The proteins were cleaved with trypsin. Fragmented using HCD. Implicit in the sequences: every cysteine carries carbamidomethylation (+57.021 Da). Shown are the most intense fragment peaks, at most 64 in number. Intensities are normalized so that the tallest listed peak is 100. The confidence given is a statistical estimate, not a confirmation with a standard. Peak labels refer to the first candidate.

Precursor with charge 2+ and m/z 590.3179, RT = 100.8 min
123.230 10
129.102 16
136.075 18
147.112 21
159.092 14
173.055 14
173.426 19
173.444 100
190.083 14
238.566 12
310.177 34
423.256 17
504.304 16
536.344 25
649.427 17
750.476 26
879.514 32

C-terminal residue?
The residue is lysine (K).

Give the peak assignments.
y1 (147.112), y2 (310.177), y3 (423.256), y4 (536.344), y5 (649.427), y6 (750.476), y7 (879.514), b2 (173.055), y1-H2O (129.102), Imm-Y (136.075)

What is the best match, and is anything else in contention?
DGQETLLLYK
ID confidence: confident, 99%

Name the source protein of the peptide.
Centrosomal protein of 295 kDa (Cep295, Q8BQ48), residues 1038 to 1047.

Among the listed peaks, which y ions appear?
y1, y2, y3, y4, y5, y6 and y7.

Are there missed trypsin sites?
There are none.

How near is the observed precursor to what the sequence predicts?
Against the calculated m/z of 590.3164, the error is +2.5 ppm.